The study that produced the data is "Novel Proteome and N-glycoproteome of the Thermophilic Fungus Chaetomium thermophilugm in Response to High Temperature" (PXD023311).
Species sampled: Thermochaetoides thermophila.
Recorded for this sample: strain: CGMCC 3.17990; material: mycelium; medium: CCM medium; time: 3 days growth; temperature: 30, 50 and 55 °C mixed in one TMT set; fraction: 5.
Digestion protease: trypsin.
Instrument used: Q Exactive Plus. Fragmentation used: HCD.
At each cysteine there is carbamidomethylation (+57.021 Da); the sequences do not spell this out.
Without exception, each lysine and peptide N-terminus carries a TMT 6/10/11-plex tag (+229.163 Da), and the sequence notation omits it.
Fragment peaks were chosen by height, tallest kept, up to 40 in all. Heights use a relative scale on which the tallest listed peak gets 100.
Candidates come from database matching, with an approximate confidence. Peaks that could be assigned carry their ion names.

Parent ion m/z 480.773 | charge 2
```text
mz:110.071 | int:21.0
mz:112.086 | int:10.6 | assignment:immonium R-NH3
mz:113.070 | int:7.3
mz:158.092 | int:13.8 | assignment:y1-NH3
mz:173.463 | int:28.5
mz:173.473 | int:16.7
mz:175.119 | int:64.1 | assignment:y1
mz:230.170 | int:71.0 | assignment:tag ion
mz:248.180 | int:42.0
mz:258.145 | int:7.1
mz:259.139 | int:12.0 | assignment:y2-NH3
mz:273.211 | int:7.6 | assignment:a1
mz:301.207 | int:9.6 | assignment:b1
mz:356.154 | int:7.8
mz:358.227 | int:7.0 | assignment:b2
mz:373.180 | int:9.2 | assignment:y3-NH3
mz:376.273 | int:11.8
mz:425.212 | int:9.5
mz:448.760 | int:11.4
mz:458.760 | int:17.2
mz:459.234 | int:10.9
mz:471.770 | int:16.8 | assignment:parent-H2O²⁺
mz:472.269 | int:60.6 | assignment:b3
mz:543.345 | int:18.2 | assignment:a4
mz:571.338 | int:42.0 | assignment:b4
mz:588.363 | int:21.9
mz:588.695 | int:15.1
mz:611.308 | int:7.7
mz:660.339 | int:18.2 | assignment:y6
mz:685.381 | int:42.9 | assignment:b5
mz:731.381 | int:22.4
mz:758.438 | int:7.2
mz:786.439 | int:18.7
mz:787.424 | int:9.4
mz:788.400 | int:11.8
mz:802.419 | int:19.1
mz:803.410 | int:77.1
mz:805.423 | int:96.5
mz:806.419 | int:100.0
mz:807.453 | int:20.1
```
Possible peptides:
1. AGNVNTR, 99%
PTMs: only the fixed ones
Explained intensity: 40%
Bonds covered: 6 of 6
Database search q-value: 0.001
Source protein: Putative SCP160 protein (CTHT_0044100, G0S906)
Location: 290-296
Protein's organism: Chaetomium thermophilum
Measured neutral mass: 959.531 Da
Stretches of unproven order: none